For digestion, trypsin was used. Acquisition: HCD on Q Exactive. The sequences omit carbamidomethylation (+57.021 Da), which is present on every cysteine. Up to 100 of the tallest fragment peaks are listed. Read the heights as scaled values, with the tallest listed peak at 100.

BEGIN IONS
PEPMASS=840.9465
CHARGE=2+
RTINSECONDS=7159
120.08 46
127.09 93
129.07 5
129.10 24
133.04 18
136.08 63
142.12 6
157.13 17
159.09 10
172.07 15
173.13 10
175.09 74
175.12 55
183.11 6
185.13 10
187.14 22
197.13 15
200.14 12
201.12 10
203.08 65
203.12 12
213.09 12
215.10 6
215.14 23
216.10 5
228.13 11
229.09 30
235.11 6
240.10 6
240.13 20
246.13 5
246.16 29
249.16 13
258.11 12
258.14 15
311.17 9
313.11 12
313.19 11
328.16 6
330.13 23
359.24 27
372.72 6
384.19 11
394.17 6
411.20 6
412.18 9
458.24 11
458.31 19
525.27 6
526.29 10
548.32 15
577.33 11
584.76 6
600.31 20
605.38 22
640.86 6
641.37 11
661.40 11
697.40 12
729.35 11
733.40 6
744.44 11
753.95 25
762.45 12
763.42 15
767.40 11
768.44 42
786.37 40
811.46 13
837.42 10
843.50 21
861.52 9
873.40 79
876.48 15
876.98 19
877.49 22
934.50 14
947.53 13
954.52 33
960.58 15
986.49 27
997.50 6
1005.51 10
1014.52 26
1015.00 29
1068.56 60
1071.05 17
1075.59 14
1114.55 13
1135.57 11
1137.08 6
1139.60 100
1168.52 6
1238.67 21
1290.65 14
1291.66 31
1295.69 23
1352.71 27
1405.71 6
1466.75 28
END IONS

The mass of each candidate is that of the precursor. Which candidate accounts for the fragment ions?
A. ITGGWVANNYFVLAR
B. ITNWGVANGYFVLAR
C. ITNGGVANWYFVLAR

Choose C, ITNGGVANWYFVLAR.

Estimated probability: 99%
Fragment matches: Imm-F 120.08, Imm-Y 136.08, Imm-W 159.09, y1 175.12, a2 187.14, b2-H2O 197.13, b2 215.14, internal GVA 228.13, internal NGG 229.09, y2 246.16, b3-H2O 311.17, internal NGGV 328.16, y3 359.24, y4 458.31, b6-NH3 525.27, y5 605.38, y6 768.44, y7 954.52, y8 1068.56, y9 1139.60, y10 1238.67, y11 1295.69, y12 1352.71, y13 1466.75